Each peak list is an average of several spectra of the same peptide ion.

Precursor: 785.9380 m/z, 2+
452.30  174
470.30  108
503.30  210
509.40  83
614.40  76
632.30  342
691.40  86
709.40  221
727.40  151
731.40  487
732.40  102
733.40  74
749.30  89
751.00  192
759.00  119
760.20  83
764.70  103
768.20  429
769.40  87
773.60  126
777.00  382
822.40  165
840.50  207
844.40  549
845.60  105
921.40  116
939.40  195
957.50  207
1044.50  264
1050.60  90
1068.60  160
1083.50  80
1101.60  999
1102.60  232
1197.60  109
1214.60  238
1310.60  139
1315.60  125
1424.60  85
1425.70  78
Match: SPATLGSLIVEELNK
Assignment confidence: 99%
Also possible: n/a
Mods: none | Residues whose order the peaks leave open: S1-A3
Peaks accounted for:
* 452.30 = b5-H2O
* 470.30 = b5
* 503.30 = y4
* 632.30 = y5
* 709.40 = b8-H2O
* 727.40 = b8
* 731.40 = y6
* 732.40 = y6 iso1
* 777.00 = precursor-H2O++
* 822.40 = b9-H2O
* 840.50 = b9
* 844.40 = y7
* 845.60 = y7 iso1
* 957.50 = y8
* 1044.50 = y9
* 1050.60 = b11-H2O
* 1068.60 = b11
* 1083.50 = y10-H2O
* 1101.60 = y10
* 1102.60 = y10 iso1
* 1197.60 = b12
* 1214.60 = y11
* 1310.60 = b13
* 1315.60 = y12
* 1424.60 = b14
* 1425.70 = b14 iso1

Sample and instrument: Taxon: Schizosaccharomyces pombe. Fragmentation | CID. Fragment tolerance: 0.5 m/z.